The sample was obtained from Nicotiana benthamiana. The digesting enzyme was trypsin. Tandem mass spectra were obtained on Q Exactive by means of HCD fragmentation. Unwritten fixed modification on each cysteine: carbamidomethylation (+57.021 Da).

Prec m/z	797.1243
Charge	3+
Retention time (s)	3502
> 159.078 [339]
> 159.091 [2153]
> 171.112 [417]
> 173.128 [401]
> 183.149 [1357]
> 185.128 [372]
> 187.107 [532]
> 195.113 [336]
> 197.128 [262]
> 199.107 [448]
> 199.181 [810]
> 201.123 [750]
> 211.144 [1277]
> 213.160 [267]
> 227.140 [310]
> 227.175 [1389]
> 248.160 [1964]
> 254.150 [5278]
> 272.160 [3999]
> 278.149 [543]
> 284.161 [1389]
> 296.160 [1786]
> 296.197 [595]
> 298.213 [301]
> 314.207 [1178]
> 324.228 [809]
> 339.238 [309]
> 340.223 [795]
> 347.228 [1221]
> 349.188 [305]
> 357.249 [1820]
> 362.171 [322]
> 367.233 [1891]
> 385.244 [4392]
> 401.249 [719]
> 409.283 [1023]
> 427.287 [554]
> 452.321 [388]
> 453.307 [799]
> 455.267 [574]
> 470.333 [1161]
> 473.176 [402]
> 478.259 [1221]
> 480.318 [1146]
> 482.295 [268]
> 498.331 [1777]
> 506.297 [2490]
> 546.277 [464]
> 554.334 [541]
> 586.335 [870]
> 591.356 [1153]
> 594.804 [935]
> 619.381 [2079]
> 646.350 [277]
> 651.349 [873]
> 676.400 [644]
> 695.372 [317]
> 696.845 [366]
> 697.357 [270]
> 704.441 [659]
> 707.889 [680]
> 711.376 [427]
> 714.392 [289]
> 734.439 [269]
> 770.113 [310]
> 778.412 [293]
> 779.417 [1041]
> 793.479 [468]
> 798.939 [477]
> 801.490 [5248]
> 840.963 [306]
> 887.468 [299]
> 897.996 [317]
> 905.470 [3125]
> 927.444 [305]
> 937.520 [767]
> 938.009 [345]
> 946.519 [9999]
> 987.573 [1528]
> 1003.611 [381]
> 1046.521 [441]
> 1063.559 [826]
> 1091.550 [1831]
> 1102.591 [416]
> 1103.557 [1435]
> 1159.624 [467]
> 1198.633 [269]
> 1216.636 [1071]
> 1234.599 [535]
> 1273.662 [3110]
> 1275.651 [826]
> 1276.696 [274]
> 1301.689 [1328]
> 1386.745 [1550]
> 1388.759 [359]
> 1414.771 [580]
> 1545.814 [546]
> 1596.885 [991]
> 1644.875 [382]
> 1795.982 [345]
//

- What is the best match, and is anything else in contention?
  ASLLLPPTPILGGGDWPLLMVTK - 0.99

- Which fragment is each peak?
  - 248.16: y2+
- 347.23: y3+
- 591.36: y5+
- 704.44: y6+
- 801.49: y7+
- 401.25: y7++
- 987.57: y8+
- 1102.59: y9+
- 1159.62: y10+
- 1216.64: y11+
- 1273.66: y12+
- 1386.75: y13+
- 1596.89: y15+
- 798.94: y15++
- 898.00: y17++
- 946.52: y18++
- 159.08: b2+
- 272.16: b3+
- 385.24: b4+
- 498.33: b5+
- 793.48: b8+
- 1003.61: b10+
- 1198.63: y11-H2O+
- 840.96: y16-NH3++
- 937.52: y18-H2O++
- 938.01: y18-NH3++
- 254.15: b3-H2O+
- 367.23: b4-H2O+
- 480.32: b5-H2O+
- 357.25: a4+
- 470.33: a5+
- 171.11: internal LG
- 173.13: internal SL-CO
- 183.15: internal LP-CO
- 195.11: internal PP
- 199.11: internal PT
- 199.18: internal LL-CO
- 201.12: internal SL
- 211.14: internal LP
- 227.18: internal LL
- 278.15: internal PPT-H2O
- 296.16: internal PPT
- 296.20: internal SLL-H2O
- 314.21: internal SLL
- 324.23: internal LLP
- 455.27: internal PLLM
- 506.30: internal PPTPI
- 554.33: internal PLLMV
- 619.38: internal PPTPIL
- 159.09: immonium W

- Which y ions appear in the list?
  y2, y3, y5, y6, y7, y8, y9, y10, y11, y12, y13, y15, y17 and y18.

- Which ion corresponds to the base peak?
  m/z 946.519 is labelled y18++, which refers to the last 18 residues (PPTPILGGGDWPLLMVTK), charge 2+.